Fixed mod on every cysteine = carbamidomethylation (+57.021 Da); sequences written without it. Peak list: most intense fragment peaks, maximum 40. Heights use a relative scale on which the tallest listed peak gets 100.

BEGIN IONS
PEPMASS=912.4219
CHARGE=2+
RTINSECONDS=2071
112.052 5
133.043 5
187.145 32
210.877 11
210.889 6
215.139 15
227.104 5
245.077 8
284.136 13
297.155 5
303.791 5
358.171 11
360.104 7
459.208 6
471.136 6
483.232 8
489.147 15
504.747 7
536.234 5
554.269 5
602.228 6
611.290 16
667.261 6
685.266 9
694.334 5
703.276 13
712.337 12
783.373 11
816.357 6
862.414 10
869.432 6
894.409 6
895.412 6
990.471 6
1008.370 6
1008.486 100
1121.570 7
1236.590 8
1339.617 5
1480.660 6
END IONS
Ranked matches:
1) TIEDEDLPQATGAAQHQ - 99%
PTMs: none
Formula: C75H118N22O31
Calculated monoisotopic mass: 1822.8333 Da
Precursor mass error: -2.2 ppm
Share of listed intensity explained: 80%
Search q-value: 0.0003
Precursor neutral mass: 1822.829 Da
Specificity: one end was not made by the enzyme
Stretches of unproven order: T1-I2, P8-Q9, A14-Q15, H16-Q17
Identified fragments:
284.136 y2
483.232 y4
554.269 y5
611.290 y6
712.337 y7
783.373 y8
1008.486 y10
504.747 y10++
1121.570 y11
1236.590 y12
1480.660 y14
215.139 b2
459.208 b4
703.276 b6
816.357 b7
694.334 y7-H2O
894.409 y9-NH3
990.471 y10-H2O
685.266 b6-H2O
895.412 b8-H2O
187.145 a2
245.077 internal ED
297.155 internal PQA
358.171 internal QATG
360.104 internal DED
489.147 internal EDED

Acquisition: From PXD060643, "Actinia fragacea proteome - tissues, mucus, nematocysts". Species: Actinia fragacea. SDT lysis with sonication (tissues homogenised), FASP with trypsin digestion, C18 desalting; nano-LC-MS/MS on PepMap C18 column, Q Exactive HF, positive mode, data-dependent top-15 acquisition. Experimental condition: extract: SDT buffer protein extract, trypsin digest. Peptides were generated by digestion with trypsin. Instrument used: Q Exactive HF. Fragmentation used: HCD.